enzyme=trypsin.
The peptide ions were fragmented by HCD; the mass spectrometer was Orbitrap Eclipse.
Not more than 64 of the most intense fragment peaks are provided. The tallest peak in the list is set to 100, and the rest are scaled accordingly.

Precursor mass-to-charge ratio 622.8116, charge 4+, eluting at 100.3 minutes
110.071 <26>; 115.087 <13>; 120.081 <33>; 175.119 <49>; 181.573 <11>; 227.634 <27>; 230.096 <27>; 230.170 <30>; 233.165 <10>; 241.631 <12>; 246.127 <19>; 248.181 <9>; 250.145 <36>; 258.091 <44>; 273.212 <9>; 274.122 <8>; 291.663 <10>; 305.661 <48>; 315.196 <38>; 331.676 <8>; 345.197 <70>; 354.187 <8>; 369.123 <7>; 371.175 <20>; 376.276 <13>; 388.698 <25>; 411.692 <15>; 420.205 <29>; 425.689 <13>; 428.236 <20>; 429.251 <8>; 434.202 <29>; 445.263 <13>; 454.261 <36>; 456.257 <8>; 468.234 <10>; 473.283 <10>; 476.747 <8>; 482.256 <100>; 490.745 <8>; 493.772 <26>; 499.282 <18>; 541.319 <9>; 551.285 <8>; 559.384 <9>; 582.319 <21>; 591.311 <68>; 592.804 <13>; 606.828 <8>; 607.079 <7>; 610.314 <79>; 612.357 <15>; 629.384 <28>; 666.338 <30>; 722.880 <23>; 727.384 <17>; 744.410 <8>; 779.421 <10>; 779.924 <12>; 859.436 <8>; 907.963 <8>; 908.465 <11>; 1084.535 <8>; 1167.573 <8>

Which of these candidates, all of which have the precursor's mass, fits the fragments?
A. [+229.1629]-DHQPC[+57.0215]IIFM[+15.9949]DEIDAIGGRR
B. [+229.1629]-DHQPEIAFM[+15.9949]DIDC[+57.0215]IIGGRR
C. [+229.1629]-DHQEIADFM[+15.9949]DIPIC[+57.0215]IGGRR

Choice A, [+229.1629]-DHQPC[+57.0215]IIFM[+15.9949]DEIDAIGGRR. Series b and y, matched ions: 16 for A, 8 for B and 7 for C.

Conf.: secure, 99%
Fragment annotation:
110.071  imm H
120.081  imm F
175.119  y1
230.096  int. PC[+57.0215]-CO
230.170  whole tag
241.631  b2 2+
246.127  int. C[+57.0215]I-CO
258.091  int. PC[+57.0215]
274.122  int. C[+57.0215]I
305.661  b3 2+
315.196  y6 2+
345.197  b1
354.187  b4 2+
371.175  int. PC[+57.0215]I
425.689  b5-NH3 2+
428.236  y4-NH3
429.251  y8 2+
434.202  b5 2+
445.263  y4
454.261  a2
482.256  b2
490.745  b6 2+
493.772  y9 2+
541.319  y5-NH3
551.285  y10 2+
582.319  a3
610.314  b3
612.357  y6-NH3
629.384  y6
727.384  y7-NH3
744.410  y7
1084.535  y10-NH3